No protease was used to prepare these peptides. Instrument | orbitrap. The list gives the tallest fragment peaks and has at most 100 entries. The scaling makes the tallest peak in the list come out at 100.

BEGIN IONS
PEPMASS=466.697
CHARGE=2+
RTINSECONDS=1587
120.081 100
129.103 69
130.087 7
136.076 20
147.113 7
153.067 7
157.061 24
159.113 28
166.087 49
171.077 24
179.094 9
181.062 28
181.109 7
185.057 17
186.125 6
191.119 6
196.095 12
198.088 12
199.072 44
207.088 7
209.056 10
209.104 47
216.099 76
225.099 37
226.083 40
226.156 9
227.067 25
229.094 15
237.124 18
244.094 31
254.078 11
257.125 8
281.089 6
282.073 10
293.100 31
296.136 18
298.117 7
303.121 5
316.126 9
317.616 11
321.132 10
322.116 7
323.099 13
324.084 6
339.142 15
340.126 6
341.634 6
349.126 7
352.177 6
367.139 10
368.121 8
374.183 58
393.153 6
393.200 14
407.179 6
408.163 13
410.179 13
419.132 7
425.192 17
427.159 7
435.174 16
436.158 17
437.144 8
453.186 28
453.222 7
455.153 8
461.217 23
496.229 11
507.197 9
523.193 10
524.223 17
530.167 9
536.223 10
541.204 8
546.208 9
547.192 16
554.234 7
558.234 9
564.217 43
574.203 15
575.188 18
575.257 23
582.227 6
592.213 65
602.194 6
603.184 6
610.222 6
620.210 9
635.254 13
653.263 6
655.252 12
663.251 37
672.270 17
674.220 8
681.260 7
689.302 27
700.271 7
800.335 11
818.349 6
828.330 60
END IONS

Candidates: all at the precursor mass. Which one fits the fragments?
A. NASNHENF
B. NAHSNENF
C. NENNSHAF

Option: C; peptide: NENNSHAF.

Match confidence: near certain, 99%
Fragment matches:
  120.08 imm F
  166.09 y1
  216.10 a2
  226.08 b2-H2O
  227.07 b2-NH3
  237.12 y2
  244.09 b2
  296.14 internal-SHA
  298.12 internal-NNS-H2O
  316.13 internal-NNS
  321.13 internal-NSH-H2O
  339.14 internal-NSH
  340.13 b3-H2O
  374.18 y3
  410.18 internal-NSHA
  453.19 internal-NNSH
  455.15 b4-NH3
  461.22 y4
  541.20 b5-H2O
  558.23 y5-NH3
  575.26 y5
  672.27 y6-NH3
  689.30 y6
  800.34 y7-H2O
  818.35 y7